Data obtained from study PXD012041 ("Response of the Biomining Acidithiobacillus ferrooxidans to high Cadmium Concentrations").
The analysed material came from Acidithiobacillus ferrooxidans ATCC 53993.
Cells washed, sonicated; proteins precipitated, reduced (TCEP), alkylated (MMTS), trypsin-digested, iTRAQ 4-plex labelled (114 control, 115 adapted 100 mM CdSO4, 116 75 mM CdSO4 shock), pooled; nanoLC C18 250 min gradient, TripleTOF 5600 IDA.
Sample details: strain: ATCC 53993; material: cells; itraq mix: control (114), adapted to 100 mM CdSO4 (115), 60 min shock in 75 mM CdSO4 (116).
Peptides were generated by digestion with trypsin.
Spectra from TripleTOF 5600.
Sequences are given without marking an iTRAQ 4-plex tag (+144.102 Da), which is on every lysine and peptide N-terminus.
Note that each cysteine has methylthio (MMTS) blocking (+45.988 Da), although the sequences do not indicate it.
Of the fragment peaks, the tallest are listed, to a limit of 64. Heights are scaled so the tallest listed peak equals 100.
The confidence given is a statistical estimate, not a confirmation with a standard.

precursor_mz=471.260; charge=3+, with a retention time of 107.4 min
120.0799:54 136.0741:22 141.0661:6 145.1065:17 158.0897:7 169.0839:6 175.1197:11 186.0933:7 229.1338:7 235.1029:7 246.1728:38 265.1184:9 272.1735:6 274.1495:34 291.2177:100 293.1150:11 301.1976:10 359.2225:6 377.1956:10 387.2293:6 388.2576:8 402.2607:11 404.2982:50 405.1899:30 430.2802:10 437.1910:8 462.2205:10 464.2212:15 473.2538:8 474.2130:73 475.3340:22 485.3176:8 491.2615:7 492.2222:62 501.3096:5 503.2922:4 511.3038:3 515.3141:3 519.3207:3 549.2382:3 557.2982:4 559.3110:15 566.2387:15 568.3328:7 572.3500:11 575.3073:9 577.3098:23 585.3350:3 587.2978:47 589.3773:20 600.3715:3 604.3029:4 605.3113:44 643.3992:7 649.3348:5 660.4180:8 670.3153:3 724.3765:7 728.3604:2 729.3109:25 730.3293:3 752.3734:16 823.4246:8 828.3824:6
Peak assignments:
291.2177 y1+ +K
404.2982 y2+ +L
475.3340 y3+ +A
589.3773 y4+ +N
660.4180 y5+ +A
274.1495 b1+ +E
405.1899 b2+ +M
492.2222 b3+ +S
605.3113 b4+ +L
752.3734 b5+ +F
823.4246 b6+ +A
572.3500 y4-NH3+
643.3992 y5-NH3+
474.2130 b3-H2O+
587.2978 b4-H2O+
377.1956 a2+
464.2212 a3+
577.3098 a4+
724.3765 a5+
120.0799 Imm-F
First choice: EMSLFANALK
Estimated probability: 99%
Formula: C58[13C]6H106N14[15N]2O17S | Intensity explained: 63% | Bond coverage: 9 of 9 | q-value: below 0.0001 | Source protein: Acetyl-coenzyme A synthetase (acs, A0A2W1KCC9) | Residues: 122-131 | Protein's organism: Acidithiobacillus ferrooxidans | Observed mass: 1410.758 Da | Order not fixed by the main ion series: none